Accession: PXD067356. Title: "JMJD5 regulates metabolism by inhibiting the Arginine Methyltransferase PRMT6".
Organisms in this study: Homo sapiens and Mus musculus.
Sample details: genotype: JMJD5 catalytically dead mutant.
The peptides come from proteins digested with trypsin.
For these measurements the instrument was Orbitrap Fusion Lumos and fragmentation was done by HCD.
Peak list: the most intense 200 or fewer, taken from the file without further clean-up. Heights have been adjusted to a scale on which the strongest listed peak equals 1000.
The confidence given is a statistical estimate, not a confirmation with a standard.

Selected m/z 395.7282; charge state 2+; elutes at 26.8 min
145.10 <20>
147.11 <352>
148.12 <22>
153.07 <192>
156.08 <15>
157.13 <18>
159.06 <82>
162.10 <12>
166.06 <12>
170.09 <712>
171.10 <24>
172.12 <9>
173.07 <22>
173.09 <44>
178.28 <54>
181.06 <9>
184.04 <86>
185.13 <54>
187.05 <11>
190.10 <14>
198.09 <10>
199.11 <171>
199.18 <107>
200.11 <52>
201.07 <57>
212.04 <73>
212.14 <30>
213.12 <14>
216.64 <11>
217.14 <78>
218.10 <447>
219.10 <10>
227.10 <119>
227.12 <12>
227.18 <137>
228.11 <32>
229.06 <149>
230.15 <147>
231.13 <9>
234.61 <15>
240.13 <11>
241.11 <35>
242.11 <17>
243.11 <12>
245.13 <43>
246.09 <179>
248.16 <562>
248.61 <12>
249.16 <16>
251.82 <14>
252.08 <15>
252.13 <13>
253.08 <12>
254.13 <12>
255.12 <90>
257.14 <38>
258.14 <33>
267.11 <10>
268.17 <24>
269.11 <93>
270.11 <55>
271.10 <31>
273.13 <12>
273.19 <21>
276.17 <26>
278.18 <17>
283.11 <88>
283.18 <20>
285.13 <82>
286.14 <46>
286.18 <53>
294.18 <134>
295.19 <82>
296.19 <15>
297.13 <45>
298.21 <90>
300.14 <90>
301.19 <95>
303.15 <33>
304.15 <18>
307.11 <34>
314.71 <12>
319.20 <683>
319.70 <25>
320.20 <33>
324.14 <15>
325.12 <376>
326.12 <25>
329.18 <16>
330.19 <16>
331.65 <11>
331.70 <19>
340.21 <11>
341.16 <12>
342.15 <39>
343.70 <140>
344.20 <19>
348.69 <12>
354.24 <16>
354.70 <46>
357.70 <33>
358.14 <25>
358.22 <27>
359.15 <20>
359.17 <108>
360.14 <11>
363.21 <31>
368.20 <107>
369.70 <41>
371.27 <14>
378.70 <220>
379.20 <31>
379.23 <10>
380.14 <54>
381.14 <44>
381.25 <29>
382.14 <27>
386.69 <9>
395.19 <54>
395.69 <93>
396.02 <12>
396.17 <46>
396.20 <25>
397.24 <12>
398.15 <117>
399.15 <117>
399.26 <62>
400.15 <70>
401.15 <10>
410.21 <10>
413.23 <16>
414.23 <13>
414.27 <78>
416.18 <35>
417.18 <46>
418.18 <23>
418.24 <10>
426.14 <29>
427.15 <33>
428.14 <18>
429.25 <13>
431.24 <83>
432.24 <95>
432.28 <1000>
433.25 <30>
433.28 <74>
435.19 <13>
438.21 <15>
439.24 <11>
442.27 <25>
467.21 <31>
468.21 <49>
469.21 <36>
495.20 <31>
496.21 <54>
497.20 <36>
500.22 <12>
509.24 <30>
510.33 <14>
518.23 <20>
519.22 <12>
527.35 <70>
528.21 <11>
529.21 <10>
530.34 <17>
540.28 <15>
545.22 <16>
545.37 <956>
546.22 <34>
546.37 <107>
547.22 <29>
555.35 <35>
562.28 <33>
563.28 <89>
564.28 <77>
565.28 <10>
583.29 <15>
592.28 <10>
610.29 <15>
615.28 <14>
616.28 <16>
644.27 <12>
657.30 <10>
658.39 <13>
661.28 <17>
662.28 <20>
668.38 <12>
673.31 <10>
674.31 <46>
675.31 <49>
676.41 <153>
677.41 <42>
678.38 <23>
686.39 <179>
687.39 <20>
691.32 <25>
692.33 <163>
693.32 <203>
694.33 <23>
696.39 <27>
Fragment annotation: 145.10 -> internal AT-CO, 147.11 -> y1, 148.12 -> y1+i, 157.13 -> internal LA-CO, 173.09 -> internal AT, 185.13 -> internal LA, 199.18 -> internal LL-CO, 216.64 -> y4^2, 217.14 -> internal ML-CO, 218.10 -> a2, 219.10 -> a2+i, 227.18 -> internal LL, 229.06 -> b2-NH3, 230.15 -> y2-H2O, 231.13 -> y2-NH3, 245.13 -> internal ML, 246.09 -> b2, 248.16 -> y2, 249.16 -> y2+i, 268.17 -> internal LAT-H2O, 273.19 -> y5^2, 286.18 -> internal LAT, 298.21 -> internal LLA, 301.19 -> y3-H2O, 319.20 -> y3, 320.20 -> y3+i, 330.19 -> y6-NH3^2, 341.16 -> b3-H2O, 342.15 -> b3-NH3, 358.22 -> internal MLL, 359.17 -> b3, 399.26 -> internal LLAT, 414.27 -> y4-H2O, 429.25 -> internal MLLA, 432.28 -> y4, 433.28 -> y4+i, 527.35 -> y5-H2O, 545.37 -> y5, 546.37 -> y5+i, 658.39 -> y6-H2O, 676.41 -> y6, 677.41 -> y6+i
Best match: NMLLATK (confidence 99%)
Modified residues: none
Calculated mass: 789.4419 Da
Mass error: -0.0 ppm
Share of listed intensity explained: 46%
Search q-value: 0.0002
Measured neutral mass: 789.442 Da